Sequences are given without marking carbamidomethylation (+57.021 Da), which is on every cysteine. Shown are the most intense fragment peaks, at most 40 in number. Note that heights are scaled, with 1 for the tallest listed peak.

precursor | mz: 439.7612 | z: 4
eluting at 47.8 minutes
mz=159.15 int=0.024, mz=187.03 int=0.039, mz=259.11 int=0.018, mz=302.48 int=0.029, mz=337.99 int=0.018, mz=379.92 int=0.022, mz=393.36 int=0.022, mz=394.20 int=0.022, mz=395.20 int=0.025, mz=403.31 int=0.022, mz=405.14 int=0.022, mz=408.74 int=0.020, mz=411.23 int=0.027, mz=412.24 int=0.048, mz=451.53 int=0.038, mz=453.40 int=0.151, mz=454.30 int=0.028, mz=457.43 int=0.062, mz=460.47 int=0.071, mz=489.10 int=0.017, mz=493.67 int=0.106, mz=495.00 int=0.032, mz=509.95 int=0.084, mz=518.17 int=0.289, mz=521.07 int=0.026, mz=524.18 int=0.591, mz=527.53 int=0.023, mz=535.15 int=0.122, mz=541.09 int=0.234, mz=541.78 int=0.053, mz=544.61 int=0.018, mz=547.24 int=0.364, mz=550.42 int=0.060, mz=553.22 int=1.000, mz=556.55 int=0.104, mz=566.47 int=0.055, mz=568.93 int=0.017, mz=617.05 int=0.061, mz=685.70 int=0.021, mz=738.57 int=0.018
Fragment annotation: 453.40 is y8^2+, 509.95 is y9^2+ +L, 566.47 is y10^2+ +I, 617.05 is y11^2+ +T, 553.22 is y15^3+, 187.03 is b2 +VS, 524.18 is b5 +SIH, 518.17 is y14-18^3+, 159.15 is a2
Ranked matches:
#1 VSSIHTILPALNHVVR [99%]
Modified residues: none; Elemental formula: C79H134N24O21; Theoretical neutral mass: 1755.0155 Da; Precursor error: +0.1 ppm; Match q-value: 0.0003; Residues whose order the peaks leave open: S3-H5, P9-R16

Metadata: Source species: Trypanosoma cruzi Dm28c. Experimental condition: strain: Dm28c; treatment: pull-down bait TcSub2. Digest: trypsin. Instrument of acquisition: LTQ Orbitrap XL ETD. Fragment m/z values are accurate only to about 0.5.